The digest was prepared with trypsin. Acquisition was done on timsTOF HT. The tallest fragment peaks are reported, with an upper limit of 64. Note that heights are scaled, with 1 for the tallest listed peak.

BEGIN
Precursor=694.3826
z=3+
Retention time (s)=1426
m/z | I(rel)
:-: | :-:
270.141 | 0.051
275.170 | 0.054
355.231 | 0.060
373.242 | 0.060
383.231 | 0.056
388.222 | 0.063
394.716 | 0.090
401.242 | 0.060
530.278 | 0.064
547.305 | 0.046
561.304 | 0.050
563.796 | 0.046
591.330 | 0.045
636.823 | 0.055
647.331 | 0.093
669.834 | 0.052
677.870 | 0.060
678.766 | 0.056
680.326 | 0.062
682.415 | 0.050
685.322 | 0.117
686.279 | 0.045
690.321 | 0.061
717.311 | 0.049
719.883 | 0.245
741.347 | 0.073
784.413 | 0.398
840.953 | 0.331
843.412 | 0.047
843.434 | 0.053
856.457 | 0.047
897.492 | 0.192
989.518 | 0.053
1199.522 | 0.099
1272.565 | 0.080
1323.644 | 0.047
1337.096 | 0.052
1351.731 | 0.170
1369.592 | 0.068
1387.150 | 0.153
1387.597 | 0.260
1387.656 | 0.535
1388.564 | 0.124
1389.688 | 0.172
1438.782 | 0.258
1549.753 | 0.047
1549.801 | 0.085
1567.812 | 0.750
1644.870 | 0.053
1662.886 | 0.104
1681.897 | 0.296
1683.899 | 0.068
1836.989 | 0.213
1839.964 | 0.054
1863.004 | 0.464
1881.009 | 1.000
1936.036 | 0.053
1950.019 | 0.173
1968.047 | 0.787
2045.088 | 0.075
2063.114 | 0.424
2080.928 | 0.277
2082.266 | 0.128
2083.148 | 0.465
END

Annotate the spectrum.
* 270.141 = b3-H2O
* 275.170 = y2
* 373.242 = a4
* 383.231 = b4-H2O
* 401.242 = b4
* 563.796 = y9 2+
* 719.883 = y12 2+
* 784.413 = y13 2+
* 840.953 = y14 2+
* 897.492 = y15 2+
* 989.518 = y8
* 1351.731 = y11
* 1438.782 = y12
* 1549.801 = y13-H2O
* 1567.812 = y13
* 1662.886 = y14-H2O
* 1863.004 = y16-H2O
* 1881.009 = y16
* 1950.019 = y17-H2O
* 1968.047 = y17

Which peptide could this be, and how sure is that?
LSSILESPKHNTEEKLQK [99%]

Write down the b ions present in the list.
b4.

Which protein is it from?
GAF domain-containing protein (D1631_13760, A0A3M7TH74), residues 8 to 25; number of other genes with the same peptide: 1.